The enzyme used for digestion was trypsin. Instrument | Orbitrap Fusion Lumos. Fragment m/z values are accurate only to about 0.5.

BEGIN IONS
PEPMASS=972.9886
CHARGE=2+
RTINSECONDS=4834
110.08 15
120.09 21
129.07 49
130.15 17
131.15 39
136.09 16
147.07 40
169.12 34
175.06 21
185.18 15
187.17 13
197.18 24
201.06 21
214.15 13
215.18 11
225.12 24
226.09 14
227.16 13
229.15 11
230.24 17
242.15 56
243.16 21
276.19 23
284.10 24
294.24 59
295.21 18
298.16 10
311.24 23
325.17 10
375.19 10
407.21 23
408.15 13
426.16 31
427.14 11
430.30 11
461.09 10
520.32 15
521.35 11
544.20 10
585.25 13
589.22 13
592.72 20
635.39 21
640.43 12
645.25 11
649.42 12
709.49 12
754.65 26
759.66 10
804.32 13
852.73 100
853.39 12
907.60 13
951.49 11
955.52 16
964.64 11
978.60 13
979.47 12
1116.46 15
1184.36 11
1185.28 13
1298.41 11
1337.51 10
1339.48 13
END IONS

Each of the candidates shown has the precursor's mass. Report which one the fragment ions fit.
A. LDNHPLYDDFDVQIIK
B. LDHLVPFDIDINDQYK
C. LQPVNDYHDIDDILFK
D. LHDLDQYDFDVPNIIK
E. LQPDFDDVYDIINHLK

Option: C; peptide: LQPVNDYHDIDDILFK.

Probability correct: 99%
What each peak is:
y1	147.07
y2	294.24
y3	407.21
y4	520.32
y5	635.39
y8	978.60
y12^2	754.65
y14^2	852.73
b2	242.15
y1-H2O	129.07
y2-H2O	276.19
b2-NH3	225.12
b6-H2O	649.42
a2	214.15
a3	311.24
Imm-H	110.08
Imm-F	120.09
Imm-Y	136.09